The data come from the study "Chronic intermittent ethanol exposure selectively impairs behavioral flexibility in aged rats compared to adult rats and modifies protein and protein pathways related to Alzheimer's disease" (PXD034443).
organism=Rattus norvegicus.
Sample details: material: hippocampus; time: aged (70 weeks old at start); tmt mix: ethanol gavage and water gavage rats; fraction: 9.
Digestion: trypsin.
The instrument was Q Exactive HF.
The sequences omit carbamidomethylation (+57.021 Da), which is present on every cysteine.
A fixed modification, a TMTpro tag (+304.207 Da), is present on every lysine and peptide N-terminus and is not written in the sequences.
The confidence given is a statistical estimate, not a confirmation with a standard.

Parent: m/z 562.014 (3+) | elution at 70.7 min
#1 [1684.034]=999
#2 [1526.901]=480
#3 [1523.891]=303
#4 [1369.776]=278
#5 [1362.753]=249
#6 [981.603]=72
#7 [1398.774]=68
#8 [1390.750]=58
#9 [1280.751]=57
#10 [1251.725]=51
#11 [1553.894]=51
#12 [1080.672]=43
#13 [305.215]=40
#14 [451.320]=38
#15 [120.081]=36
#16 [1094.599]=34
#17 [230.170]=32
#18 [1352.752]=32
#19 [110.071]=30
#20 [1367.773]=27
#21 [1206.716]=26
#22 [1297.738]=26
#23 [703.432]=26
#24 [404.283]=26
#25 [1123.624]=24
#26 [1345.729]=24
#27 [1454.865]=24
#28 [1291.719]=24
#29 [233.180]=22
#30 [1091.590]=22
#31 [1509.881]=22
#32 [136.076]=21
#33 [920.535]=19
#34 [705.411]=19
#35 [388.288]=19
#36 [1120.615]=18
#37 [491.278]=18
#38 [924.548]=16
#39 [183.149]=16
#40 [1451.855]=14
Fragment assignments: no ion series assigned
Candidate peptides: no reliable match
Neutral mass: 1683.020 Da